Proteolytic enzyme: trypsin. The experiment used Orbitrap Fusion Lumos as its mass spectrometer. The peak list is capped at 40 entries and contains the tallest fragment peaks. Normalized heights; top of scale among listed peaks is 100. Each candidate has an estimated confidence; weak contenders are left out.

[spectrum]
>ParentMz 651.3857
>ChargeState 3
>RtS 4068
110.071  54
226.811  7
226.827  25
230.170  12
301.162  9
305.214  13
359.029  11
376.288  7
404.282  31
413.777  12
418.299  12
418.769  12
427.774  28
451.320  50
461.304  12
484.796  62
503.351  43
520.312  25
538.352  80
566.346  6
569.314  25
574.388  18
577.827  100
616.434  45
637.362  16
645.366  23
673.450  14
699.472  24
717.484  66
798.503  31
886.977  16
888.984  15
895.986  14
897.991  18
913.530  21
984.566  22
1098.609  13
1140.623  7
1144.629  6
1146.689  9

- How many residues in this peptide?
  A total of 12 residues.

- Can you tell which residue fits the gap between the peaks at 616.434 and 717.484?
  The spacing comes out at 101.050. That corresponds to threonine (T), residue mass 101.048.

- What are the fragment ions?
  451.32,y1
538.35,y2
798.50,y4
913.53,y5
984.57,y6
1098.61,y7
404.28,b1
503.35,b2
616.43,b3
717.48,b4
427.77,b5^2+
484.80,b6^2+
520.31,b7^2+
577.83,b8^2+
699.47,b4-18
418.77,b5-18^2+
569.31,b8-17^2+
376.29,a1
110.07,Imm-H
305.21,cleaved tag

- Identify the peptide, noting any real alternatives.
  (tmtpro)-VVITHNADFLSK(tmtpro)
Est. probability: 99%

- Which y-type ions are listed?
  y1, y2, y4, y5, y6 and y7.

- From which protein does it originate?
  NadR/Ttd14 AAA domain-containing protein (Bd2390, Q6MKJ8), residues 165 to 176.

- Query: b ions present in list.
  b1, b2, b3, b4, b5, b6, b7 and b8.

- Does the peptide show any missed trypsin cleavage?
  No site was missed.